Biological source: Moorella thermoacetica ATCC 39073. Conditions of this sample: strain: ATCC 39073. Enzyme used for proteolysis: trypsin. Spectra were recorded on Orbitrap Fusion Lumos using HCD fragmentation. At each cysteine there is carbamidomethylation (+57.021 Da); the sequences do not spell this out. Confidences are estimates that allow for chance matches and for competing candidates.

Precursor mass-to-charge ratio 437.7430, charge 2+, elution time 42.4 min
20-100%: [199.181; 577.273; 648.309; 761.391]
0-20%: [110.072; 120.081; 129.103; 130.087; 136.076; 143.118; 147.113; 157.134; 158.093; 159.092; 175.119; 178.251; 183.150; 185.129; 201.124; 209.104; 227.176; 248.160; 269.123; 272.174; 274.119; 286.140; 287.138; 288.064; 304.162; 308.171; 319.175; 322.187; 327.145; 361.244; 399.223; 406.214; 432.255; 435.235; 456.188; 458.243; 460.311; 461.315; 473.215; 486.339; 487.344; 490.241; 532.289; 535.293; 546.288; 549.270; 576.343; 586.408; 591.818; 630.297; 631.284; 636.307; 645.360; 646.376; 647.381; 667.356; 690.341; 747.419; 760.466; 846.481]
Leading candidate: LLASWER
How sure: very high
Other possibilities: none in contention
Mods: none
Molecular formula: C40H63N11O11
Monoisotopic mass: 873.4709 Da
Precursor error: +0.7 ppm
Matched intensity: 65%
Cleavages seen: 6 of 6
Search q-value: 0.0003
Order not shown by the fragments: none
Peak assignments: y1 = 175.119 | y2 = 304.162 | y3 = 490.241 | y4 = 577.273 | y5 = 648.309 | y6 = 761.391 | b2 = 227.176 | y1-NH3 = 158.093 | y2-NH3 = 287.138 | y3-NH3 = 473.215 | y5-H2O = 630.297 | y5-NH3 = 631.284 | a2 = 199.181 | internal-LA-CO = 157.134 | internal-LA = 185.129 | internal-SW = 274.119 | internal-LASW = 458.243 | imm. W = 159.092